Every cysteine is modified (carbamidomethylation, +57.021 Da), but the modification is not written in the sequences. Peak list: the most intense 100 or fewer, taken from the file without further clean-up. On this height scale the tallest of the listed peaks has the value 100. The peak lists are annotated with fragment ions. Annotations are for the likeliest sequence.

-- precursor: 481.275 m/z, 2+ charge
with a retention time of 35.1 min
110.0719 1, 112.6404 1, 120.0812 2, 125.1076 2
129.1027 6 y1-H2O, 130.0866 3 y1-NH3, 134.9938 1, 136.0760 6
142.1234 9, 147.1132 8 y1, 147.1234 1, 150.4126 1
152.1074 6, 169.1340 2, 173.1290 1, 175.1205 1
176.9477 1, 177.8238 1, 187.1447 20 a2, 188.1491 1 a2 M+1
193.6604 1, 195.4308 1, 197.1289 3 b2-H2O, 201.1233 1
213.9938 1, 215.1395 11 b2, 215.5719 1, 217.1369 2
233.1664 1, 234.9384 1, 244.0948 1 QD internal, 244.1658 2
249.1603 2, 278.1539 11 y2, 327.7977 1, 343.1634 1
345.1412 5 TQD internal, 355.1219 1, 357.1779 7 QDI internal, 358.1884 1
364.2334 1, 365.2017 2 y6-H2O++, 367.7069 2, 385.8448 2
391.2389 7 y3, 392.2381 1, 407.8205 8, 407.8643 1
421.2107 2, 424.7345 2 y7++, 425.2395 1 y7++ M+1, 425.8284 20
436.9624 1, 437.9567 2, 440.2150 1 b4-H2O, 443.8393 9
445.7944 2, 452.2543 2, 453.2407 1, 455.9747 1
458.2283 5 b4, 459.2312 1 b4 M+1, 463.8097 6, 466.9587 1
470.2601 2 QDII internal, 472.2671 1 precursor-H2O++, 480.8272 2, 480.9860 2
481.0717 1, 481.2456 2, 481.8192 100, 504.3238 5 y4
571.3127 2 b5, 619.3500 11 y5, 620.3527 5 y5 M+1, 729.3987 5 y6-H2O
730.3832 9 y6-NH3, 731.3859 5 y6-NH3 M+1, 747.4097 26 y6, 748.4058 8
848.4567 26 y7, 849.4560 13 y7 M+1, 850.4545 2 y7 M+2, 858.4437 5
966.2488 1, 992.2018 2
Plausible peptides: {"LTQDIIMK": "99%"}
Modifications: none; Calculated monoisotopic mass: 960.5314 Da; Share of listed intensity explained: 46%; Backbone bonds with an ion: 7 of 7; Protein match: Programmed cell death protein 10 (PDCD10, Q9BUL8); Residues: 58-65; Organism: Homo sapiens; Order not fixed by the main ion series: none

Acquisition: Sample from Homo sapiens. Precursors were fragmented using HCD.